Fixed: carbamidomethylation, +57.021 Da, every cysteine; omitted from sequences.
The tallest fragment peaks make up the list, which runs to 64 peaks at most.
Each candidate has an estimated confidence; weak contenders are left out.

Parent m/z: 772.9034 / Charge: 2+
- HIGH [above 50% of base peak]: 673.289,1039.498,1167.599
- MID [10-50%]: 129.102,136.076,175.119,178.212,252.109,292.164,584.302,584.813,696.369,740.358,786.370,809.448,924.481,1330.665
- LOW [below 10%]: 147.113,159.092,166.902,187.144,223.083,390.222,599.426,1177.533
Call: ITYKDDLSSYLAR (prob. 0.99)
Elemental formula: C69H109N17O23 | Monoisotopic mass: 1543.7882 Da | Share of listed intensity explained: 58% | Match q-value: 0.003 | Residues whose order the peaks leave open: I1-T2, S8-A12
Annotated peaks: 136.076 [imm. Y]; 175.119 [y1]; 187.144 [a2]; 292.164 [YK internal]; 584.302 [y10^2+]; 696.369 [y6]; 809.448 [y7]; 924.481 [y8]; 1039.498 [y9]; 1167.599 [y10]; 1330.665 [y11]

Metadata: The study covers Spodoptera frugiperda and Trichoplusia ni. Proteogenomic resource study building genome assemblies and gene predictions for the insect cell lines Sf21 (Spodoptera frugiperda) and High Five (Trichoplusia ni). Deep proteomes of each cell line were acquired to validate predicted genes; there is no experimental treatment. Sample details: strain: High Five; material: cells; extract: tryptic peptides, high pH reversed-phase prefractionated; method: MaxQuant Andromeda peak list, HCD FTMS. Protease: trypsin. Fragment peaks have been charge-reduced to 1+ wherever their charge could be determined.